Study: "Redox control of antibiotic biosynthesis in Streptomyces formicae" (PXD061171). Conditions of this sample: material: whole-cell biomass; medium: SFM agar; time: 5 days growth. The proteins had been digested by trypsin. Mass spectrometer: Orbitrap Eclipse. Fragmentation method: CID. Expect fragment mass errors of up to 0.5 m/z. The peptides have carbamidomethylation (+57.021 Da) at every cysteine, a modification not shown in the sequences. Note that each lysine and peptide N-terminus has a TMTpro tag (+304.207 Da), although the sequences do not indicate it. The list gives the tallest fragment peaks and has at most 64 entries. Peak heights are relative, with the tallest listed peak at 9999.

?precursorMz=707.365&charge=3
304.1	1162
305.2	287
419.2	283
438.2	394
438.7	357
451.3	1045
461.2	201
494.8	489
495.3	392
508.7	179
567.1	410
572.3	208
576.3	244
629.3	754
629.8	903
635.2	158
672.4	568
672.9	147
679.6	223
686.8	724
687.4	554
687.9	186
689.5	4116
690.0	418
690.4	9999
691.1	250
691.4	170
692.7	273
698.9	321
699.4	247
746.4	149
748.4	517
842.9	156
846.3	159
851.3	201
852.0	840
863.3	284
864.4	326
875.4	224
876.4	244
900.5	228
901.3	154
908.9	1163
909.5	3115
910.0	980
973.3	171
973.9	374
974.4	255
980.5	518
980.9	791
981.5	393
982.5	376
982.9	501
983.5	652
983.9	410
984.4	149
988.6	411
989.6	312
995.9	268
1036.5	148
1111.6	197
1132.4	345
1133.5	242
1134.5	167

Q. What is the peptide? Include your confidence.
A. RTLAELPGDDLTDDER, probability 99%

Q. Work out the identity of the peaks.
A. 908.9 b(14)^2+, 304.1 y(2), 629.8 b(9)^2+, 748.4 y(6), 988.6 b(6), 1132.4 y(10), 989.6 b(6) isotope, 863.3 y(7), 419.2 y(3), 1133.5 y(10) isotope, 461.2 b(1)

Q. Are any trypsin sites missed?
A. n = 1; after R1.

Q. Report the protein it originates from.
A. Siderophore biosynthesis non-ribosomal peptide synthetase modules, Bacillibactin synthetase component F (KY5_0303c, A0A291Q0R2), residues 596 to 611.

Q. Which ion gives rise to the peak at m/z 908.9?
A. The peak at m/z 908.9 belongs to b(14)^2+, i.e. the first 14 residues (RTLAELPGDDLTDD), charge 2+.

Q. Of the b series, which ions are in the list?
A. b1, b6, b9 and b14.